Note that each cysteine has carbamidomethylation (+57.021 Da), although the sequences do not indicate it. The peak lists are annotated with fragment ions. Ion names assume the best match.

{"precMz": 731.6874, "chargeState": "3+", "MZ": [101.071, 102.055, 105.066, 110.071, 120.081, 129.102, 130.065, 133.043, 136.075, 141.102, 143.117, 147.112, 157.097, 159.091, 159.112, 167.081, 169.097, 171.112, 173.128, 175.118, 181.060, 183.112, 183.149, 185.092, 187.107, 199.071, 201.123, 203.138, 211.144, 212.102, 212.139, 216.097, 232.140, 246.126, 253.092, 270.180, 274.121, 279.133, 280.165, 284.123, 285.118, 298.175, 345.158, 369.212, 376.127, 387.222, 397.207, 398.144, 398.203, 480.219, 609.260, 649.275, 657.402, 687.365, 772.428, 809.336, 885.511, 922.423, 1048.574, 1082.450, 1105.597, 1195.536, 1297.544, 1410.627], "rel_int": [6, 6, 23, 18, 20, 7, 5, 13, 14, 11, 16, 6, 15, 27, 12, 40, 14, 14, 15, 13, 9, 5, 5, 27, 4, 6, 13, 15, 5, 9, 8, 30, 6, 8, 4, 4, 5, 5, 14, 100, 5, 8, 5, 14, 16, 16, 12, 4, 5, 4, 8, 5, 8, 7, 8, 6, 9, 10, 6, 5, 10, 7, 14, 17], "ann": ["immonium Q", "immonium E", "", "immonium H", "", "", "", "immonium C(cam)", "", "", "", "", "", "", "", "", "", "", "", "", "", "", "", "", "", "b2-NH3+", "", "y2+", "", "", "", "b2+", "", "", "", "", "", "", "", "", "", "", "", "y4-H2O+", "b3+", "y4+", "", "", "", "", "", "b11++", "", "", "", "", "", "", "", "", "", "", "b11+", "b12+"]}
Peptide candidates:
- SQCLAEIEHDNIPADLPSIA [0.90]
Modifications: only the fixed ones; Chemical formula: C93H149N25O34S; Backbone bonds with an ion: 6 of 19; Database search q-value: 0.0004; Source protein: Albumin (Alb, P02770); Protein positions: 311-330; Taxon: Rattus norvegicus; Neutral mass: 2192.040 Da; Peptide ends: one end was not made by the enzyme

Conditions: The sample originates from Rattus norvegicus. The sample: method: nanoLC-MS/MS, data-dependent acquisition, label-free. Proteolysis: trypsin.